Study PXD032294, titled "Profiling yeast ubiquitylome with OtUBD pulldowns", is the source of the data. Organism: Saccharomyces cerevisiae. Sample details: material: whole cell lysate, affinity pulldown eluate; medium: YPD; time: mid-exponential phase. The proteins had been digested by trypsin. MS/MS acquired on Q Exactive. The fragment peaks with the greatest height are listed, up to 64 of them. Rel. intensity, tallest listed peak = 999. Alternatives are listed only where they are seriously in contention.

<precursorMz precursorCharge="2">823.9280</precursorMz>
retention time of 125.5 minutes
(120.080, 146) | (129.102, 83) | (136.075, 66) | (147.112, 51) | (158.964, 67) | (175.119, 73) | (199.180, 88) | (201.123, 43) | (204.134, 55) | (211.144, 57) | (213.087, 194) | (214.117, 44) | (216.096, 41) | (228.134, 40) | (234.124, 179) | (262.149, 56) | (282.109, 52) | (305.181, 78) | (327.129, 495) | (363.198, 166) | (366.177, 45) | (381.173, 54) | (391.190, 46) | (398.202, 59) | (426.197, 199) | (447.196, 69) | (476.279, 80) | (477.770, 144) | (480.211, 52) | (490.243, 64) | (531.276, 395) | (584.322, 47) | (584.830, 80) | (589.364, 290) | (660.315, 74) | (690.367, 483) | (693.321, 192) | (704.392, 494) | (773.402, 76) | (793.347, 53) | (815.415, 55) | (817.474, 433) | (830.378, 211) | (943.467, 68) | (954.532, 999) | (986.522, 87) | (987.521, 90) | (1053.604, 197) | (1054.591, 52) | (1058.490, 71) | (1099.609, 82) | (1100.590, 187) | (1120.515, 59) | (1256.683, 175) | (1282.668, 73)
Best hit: (-17.03)-QGVPDNVHIDLLTSR - 99%
Modified residues: cyclisation to pyroglutamate on the N-terminus
Monoisotopic mass: 1645.8424 Da
Error: -0.6 ppm
Matched intensity: 65%
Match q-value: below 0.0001
Source protein: E3 ubiquitin-protein ligase UBR1 (UBR1, P19812)
Order not fixed by the main ion series: Q1-V3
Ions assigned: 954.532 y8, 327.129 internal PDN, 704.392 y6, 690.367 y12^2, 817.474 y7, 589.364 y5, 830.378 b8, 426.197 internal VPDN, 1053.604 y9, 213.087 internal PD, 693.321 b7, 363.198 y3, 477.770 y8^2, 476.279 y4, 1282.668 y11, 175.119 y1, 1058.490 b10, 943.467 b9, 262.149 y2, 815.415 p-17^2, 480.211 b5, 584.322 y10^2, 366.177 internal HID, 214.117 internal NV